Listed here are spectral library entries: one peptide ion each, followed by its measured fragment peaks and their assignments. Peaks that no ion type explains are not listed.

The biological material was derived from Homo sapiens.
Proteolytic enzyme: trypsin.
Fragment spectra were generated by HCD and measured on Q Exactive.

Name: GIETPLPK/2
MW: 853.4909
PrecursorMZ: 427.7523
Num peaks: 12
129.10 3 y1-18
143.12 100 a2
147.11 2 y1
171.11 23 b2
226.15 3 y2-18
244.16 33 y2
300.15 2 b3
357.25 2 y3
454.30 18 y4
555.35 16 y5
666.38 20 y6-18
684.39 65 y6
P(correct): 0.99

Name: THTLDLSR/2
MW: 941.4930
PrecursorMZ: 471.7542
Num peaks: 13
110.07 13 Imm-H
175.12 8 y1
211.12 4 a2
239.11 73 b2
340.16 5 b3
375.23 16 y3
412.22 12 y7-18(2+)
421.23 14 y7(2+)
462.75 52 p-18(2+)
490.26 10 y4
603.34 23 y5
686.38 16 y6-18
704.39 100 y6
P(correct): 0.99

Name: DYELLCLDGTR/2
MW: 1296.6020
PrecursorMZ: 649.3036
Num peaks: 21
102.05 9 Imm-E
136.07 9 Imm-Y
175.12 7 y1
201.12 4 int(LD-28)
215.14 7 int(EL-28)
229.12 4 int(LD)
243.13 9 int(EL)
251.10 100 a2
279.09 63 b2
293.11 5 int(YE)
333.18 31 y3
406.19 3 int(YEL)
408.14 71 b3
448.21 14 y4
493.22 3 a4
521.22 20 b4
561.29 18 y5
664.30 85 y6
777.38 81 y7
890.47 46 y8
1019.51 33 y9
P(correct): 0.99

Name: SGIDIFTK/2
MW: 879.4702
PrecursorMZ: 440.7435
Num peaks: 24
117.07 16 a2
120.08 13 Imm-F
129.10 11 y1-18
130.09 5 y1-17
143.12 11 int(GI-28)
145.06 21 b2
147.11 11 y1
171.11 3 int(GI)
201.12 9 int(ID-28)
229.12 7 int(ID)
230.15 6 a3
248.16 18 y2
258.14 7 b3
286.14 2 int(GID)
342.20 2 int(IDI)
368.71 6 y6(2+)
373.17 7 b4
376.18 3 int(DIF)
395.23 22 y3
477.23 5 int(DIFT)
508.31 23 y4
623.34 100 y5
736.42 34 y6
793.44 28 y7
P(correct): 0.99

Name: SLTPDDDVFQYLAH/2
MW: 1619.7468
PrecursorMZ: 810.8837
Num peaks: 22
110.07 17 Imm-H
120.08 11 Imm-F
156.08 47 y1
173.13 65 a2
201.12 100 b2
213.09 10 int(PD)
227.11 29 y2
302.17 37 b3
328.12 10 int(PDD)
340.20 11 y3
443.14 20 int(PDDD)
503.27 14 y4
542.21 17 int(PDDDV)
631.32 10 y5
660.30 94 y11(2+)
701.82 10 y12-18(2+)
710.83 35 y12(2+)
778.39 32 y6
877.46 10 y7
1107.51 15 y9
1222.54 14 y10
1319.60 67 y11
P(correct): 0.99